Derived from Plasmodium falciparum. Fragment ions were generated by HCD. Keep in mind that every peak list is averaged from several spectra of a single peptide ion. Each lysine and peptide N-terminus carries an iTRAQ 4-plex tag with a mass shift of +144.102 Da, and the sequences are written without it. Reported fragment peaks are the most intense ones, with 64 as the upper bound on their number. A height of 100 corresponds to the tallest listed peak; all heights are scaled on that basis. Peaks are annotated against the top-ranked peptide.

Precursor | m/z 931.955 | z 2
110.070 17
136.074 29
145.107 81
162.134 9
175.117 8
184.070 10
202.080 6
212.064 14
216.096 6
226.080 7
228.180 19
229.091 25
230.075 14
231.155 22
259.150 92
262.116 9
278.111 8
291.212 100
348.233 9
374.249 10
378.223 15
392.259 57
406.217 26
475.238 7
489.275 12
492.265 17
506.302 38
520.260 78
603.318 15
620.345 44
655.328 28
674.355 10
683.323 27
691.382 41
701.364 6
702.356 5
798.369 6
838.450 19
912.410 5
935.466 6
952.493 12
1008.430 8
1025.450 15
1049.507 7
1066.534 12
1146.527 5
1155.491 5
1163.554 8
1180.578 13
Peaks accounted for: 291.212 [y1], 392.259 [y2], 506.302 [y3], 620.345 [y4], 691.382 [y5], 838.450 [y6], 952.493 [y7], 1066.534 [y8], 1180.578 [y9], 259.150 [b1], 406.217 [b2], 520.260 [b3], 683.323 [b4], 1025.450 [b7], 374.249 [y2-H2O], 489.275 [y3-NH3], 603.318 [y4-NH3], 674.355 [y5-NH3], 935.466 [y7-NH3], 1049.507 [y8-NH3], 1163.554 [y9-NH3], 1008.430 [b7-NH3], 1155.491 [b8-NH3], 231.155 [a1], 378.223 [a2], 492.265 [a3], 655.328 [a4], 216.096 [internal NT], 229.091 [internal NN], 262.116 [internal FN], 278.111 [internal NY], 136.074 [Imm-Y], 145.107 [intact tag]
Best candidate: NFNYNNNFANNTK
Probability: 99%
Competing matches: none
Elemental formula: C76[13C]6H119N23[15N]2O25
Monoisotopic mass: 1861.8951 Da
Order not fixed by the main ion series: none